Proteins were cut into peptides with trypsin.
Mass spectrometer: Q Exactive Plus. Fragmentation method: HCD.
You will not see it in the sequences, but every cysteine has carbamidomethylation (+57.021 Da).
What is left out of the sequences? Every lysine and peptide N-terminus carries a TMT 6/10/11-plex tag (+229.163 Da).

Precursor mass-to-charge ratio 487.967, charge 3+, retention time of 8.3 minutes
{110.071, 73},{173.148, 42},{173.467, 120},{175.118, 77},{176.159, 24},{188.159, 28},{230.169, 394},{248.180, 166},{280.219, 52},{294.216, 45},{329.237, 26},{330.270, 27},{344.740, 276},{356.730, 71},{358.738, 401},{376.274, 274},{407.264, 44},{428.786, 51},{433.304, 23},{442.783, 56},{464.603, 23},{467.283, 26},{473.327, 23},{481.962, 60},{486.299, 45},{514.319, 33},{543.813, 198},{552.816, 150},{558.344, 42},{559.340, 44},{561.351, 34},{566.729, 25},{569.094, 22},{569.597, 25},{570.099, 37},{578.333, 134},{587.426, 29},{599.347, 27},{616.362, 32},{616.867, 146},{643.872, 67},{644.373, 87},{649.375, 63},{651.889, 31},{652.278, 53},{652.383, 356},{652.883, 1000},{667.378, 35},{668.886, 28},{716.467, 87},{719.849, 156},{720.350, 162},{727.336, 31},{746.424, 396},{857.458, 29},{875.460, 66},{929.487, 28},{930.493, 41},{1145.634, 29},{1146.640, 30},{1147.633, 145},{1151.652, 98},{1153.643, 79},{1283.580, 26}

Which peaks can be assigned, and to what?
376.274 = y1; 578.333 = y3; 649.375 = y4; 746.424 = y5; 875.460 = y6; 587.426 = b1; 294.216 = b1++; 716.467 = b2; 358.738 = b2++; 407.264 = b3++; 442.783 = b4++; 486.299 = b5++; 543.813 = b6++; 857.458 = y6-H2O; 481.962 = p-H2O+++; 230.169 = intact tag

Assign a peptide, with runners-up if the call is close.
KEPASDK [almost certain, 99%]

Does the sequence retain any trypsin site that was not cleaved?
Count: 1. Location: after K1.

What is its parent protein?
Histidine biosynthesis trifunctional protein (CTHT_0060690, G0SF38, Chaetomium thermophilum), residues 423 to 429.